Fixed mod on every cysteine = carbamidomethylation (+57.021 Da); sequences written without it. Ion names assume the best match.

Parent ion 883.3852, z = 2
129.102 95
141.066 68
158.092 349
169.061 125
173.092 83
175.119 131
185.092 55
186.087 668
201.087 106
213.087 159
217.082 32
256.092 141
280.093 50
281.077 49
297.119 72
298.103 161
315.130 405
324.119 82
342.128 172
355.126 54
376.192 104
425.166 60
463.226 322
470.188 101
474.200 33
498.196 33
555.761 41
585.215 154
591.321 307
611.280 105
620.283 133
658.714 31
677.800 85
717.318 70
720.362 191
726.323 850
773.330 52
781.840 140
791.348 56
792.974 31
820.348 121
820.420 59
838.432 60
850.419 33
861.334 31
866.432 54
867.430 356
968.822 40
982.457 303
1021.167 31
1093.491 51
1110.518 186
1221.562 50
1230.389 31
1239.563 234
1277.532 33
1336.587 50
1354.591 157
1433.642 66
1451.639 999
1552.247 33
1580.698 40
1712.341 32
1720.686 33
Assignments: y1 +R 175.119; y3 +NS 376.192; y4 +S 463.226; y5 +K 591.321; y6 +E 720.362; y7 +F 867.430; y8 +D 982.457; y9 +Q 1110.518; y9²⁺ 555.761; y10 +E 1239.563; y10²⁺ 620.283; y11 +D 1354.591; y11²⁺ 677.800; y12 +P 1451.639; y12²⁺ 726.323; b2 +NA 186.087; b3 +E 315.130; y9-NH3 1093.491; y10-H2O²⁺ 611.280; y11-H2O 1336.587; y12-H2O²⁺ 717.318; y13-H2O²⁺ 781.840; b2-NH3 169.061; b3-H2O 297.119; b3-NH3 298.103; a2 158.092; int AE-CO 173.092; int PD-CO 185.092; int AE 201.087; int PD 213.087; int EPD-H2O 324.119; int EPD 342.128; int PDEQ 470.188; int PDEQD 585.215
Peptide candidates:
  NAEPDEQDFEKSNSR (99%)
Modified residues: none
Theoretical neutral mass: 1764.7551 Da
Intensity explained: 83%
Bonds covered: 12 of 14
From protein: Elongin-A (ELOA, Q14241)
Residues: 81-95
Taxon: Homo sapiens

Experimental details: Taxon: Homo sapiens. Sample details: clinical group: histologically normal; time: fetal; material: ovary; extract: basic reversed-phase peptide fractionation; method: basic reversed-phase fractionation, LTQ Orbitrap Elite; fraction: 02. The peptides result from digestion with trypsin. Peptides were fragmented with HCD.